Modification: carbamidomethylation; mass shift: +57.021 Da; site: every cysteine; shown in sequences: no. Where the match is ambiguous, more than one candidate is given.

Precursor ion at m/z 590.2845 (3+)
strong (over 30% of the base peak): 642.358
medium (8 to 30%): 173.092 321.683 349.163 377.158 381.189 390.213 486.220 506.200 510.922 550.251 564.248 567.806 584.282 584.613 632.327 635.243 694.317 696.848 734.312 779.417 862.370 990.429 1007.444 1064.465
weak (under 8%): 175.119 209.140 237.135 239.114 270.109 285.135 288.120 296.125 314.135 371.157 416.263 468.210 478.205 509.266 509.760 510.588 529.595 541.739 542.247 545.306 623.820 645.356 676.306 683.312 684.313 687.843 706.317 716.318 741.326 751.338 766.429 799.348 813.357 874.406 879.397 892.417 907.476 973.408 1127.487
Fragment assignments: y1 175.119 | y5 2+ 321.683 | a4 349.163 | b4 377.158 | y6 2+ 390.213 | y3 416.263 | a5 478.205 | b5 506.200 | y8-H2O 2+ 509.266 | y8-NH3 2+ 509.760 | y12 3+ 510.588 | y12 3+ iso1 510.922 | y13 3+ 529.595 | y4 545.306 | b10 2+ 564.248 | y9 2+ 567.806 | p-H2O 3+ 584.282 | p-NH3 3+ 584.613 | y10 2+ 632.327 | b6 635.243 | y5 642.358 | y11-H2O 2+ 687.843 | y11 2+ 696.848 | a7 706.317 | b7 734.312 | b13 2+ 741.326 | y6 779.417 | b8 862.370 | y7 907.476 | b9-NH3 973.408 | b9 990.429 | b10 1127.487
Suggested sequence: [-17.0265]-QAGHEEVQQHPEQLR (0.99)
Molecular formula: C74H113N25O26
Monoisotopic mass: 1767.8289 Da
Explained intensity: 67%
Bond coverage: 13 of 14
Protein's organism: Cricetulus griseus
Order not fixed by the main ion series: Q1-A2
Probable co-eluting peptide: HTAAPTDPTDGP (2+, m/z 590.27): y2 173.092 | b2 239.114 | y3 288.120 | b4 381.189 | y5 486.220 | b7 694.317 | y8 799.348 | b9 892.417 | b10 1007.444 | b11 1064.465

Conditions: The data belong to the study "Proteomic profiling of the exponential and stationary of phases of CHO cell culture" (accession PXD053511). The origin of the sample is Cricetulus griseus. Sample conditions: strain: CHO-K1GS (non-antibody producing); material: cell pellet; medium: CD FortiCHO with 4 mM L-glutamine; treatment: cycloheximide before harvest; dose: 100 µg/ml for 5 min; time: 96 h (exponential phase). The protease used was trypsin. Note that the data were acquired on Orbitrap Eclipse with HCD fragmentation.